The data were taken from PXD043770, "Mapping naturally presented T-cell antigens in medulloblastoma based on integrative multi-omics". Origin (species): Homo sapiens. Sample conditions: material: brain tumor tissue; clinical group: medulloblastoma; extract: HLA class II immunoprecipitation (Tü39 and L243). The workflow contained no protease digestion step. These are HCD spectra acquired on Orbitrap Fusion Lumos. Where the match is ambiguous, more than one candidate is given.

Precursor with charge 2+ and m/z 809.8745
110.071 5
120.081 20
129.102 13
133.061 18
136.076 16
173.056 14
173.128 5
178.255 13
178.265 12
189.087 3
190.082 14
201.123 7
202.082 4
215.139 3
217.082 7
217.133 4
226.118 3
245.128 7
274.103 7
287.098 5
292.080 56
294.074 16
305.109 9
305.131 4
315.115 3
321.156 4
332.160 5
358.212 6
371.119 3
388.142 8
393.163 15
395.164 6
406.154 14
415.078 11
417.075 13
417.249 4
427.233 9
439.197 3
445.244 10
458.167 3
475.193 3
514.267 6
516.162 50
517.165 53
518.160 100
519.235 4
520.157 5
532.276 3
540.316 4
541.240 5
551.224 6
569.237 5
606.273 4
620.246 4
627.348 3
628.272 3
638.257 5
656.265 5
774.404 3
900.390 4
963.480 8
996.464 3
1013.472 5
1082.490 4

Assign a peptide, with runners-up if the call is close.
SGGFGYSPFLSITDGN [confident, 99%]

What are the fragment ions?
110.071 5 unassigned
120.081 20 imm(F)
129.102 13 unassigned
133.061 18 y1+
136.076 16 imm(Y)
173.056 14 y2-NH3+
173.128 5 unassigned
178.255 13 unassigned
178.265 12 unassigned
189.087 3 unassigned
190.082 14 y2+
201.123 7 unassigned
202.082 4 b3+
215.139 3 unassigned
217.082 7 unassigned
217.133 4 unassigned
226.118 3 unassigned
245.128 7 unassigned
274.103 7 internal TDG
287.098 5 y3-H2O+
292.080 56 unassigned
294.074 16 unassigned
305.109 9 y3+
305.131 4 unassigned
315.115 3 unassigned
321.156 4 unassigned
332.160 5 internal SPF
358.212 6 internal PFL
371.119 3 unassigned
388.142 8 y4-H2O+
393.163 15 unassigned
395.164 6 unassigned
406.154 14 y4+
415.078 11 unassigned
417.075 13 unassigned
417.249 4 unassigned
427.233 9 unassigned
439.197 3 unassigned
445.244 10 internal SPFL
458.167 3 unassigned
475.193 3 unassigned
514.267 6 unassigned
516.162 50 unassigned
517.165 53 unassigned
518.160 100 unassigned
519.235 4 unassigned
520.157 5 unassigned
532.276 3 unassigned
540.316 4 unassigned
541.240 5 a6+
551.224 6 b6-H2O+
569.237 5 b6+
606.273 4 y6+
620.246 4 unassigned
627.348 3 unassigned
628.272 3 a7+
638.257 5 b7-H2O+
656.265 5 b7+
774.404 3 unassigned
900.390 4 b9+
963.480 8 y9+
996.464 3 unassigned
1013.472 5 b10+
1082.490 4 b11-H2O+

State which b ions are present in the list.
b3, b6, b7, b9 and b10.

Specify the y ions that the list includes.
y1, y2, y3, y4, y6 and y9.